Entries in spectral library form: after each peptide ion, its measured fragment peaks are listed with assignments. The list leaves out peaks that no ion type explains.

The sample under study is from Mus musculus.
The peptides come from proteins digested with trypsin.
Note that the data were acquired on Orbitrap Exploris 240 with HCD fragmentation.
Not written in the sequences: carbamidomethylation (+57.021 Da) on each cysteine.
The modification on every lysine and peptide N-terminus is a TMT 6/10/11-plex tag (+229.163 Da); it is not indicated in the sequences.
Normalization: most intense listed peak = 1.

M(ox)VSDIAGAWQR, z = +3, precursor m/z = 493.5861
112.085|0.04 (immonium R-NH3)
158.090|0.06 (y1-NH3+)
159.089|0.31 (immonium W)
175.116|0.31 (y1+)
230.166|0.41 (whole tag)
236.615|0.04 (y3-NH3++)
258.120|0.04 (internal AW)
286.146|0.14 (y2-NH3+)
303.173|0.12 (y2+)
315.140|0.10 (internal WQ)
377.200|0.22 (b1+)
386.176|0.04 (internal AWQ)
448.272|0.04 (a2+)
472.222|0.07 (y3-NH3+)
476.266|0.14 (b2+)
489.249|0.18 (y3+)
499.299|0.04 (b3-CH4SO+)
560.284|0.13 (y4+)
563.298|0.07 (b3+)
600.278|0.05 (y5-NH3+)
614.324|1.00 (b4-CH4SO+)
617.305|0.74 (y5+)
660.313|0.04 (b4-H2O+)
678.321|0.76 (b4+)
688.340|0.48 (y6+)
727.408|0.08 (b5-CH4SO+)
791.404|0.17 (b5+)
919.457|0.04 (b7+)
Confidence: very high, 99%

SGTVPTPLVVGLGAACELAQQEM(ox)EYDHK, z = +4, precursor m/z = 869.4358
110.070|0.05 (immonium H)
133.041|0.07 (immonium C(cam))
171.110|0.08 (internal GL)
183.146|0.21 (internal PL-CO)
211.141|0.24 (internal PL)
228.130|0.06 (internal GLG)
230.166|0.14 (whole tag)
232.071|0.08 (internal AC)
290.076|0.14 (internal CE)
310.208|0.15 (internal PLV)
361.112|0.09 (internal ACE)
376.270|0.26 (y1+)
403.159|0.11 (internal CEL)
409.238|0.08 (internal PTPL)
474.195|0.07 (internal ACEL)
475.265|0.21 (b3+)
513.327|0.56 (y2+)
546.336|0.15 (a4+)
556.323|0.06 (b4-H2O+)
574.331|1.00 (b4+)
628.351|0.13 (y3+)
671.383|0.05 (b5+)
718.312|0.05 (y9-NH3++)
744.433|0.10 (a6+)
754.417|0.48 (b6-H2O+)
762.340|0.06 (y10++)
762.843|0.09 (y10++ isotope)
772.427|0.94 (b6+)
791.412|0.19 (y4+)
920.453|0.12 (y5+)
954.566|0.09 (a8+)
982.561|0.43 (b8+)
1003.488|0.15 (y6-CH4SO+)
1067.483|0.06 (y6+)
1081.627|0.17 (b9+)
1132.528|0.13 (y7-CH4SO+)
1196.529|0.06 (y7+)
1197.528|0.07 (y7+ isotope)
1260.587|0.08 (y8-CH4SO+)
1388.636|0.06 (y9-CH4SO+)
1459.681|0.12 (y10-CH4SO+)
1523.677|0.05 (y10+)
Confidence: very high, 99%

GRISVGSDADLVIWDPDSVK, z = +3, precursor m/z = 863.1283
159.089|0.12 (immonium W)
213.083|0.06 (internal DP)
230.167|0.16 (whole tag)
376.269|0.28 (y1+)
475.336|0.05 (y2+)
501.275|0.24 (b8++)
562.367|0.34 (y3+)
585.299|0.06 (b10-H2O++)
594.305|1.00 (b10++)
650.845|0.32 (b11++)
677.391|0.11 (y4+)
700.379|0.17 (b12++)
700.878|0.18 (b12++ isotope)
774.442|0.56 (y5+)
889.469|0.11 (y6+)
1001.542|0.11 (b8+)
1075.543|0.07 (y7+)
1187.601|0.31 (b10+)
1300.687|0.09 (b11+)
1371.755|0.08 (a12+)
1399.763|0.04 (b12+)
Confidence: very high, 99%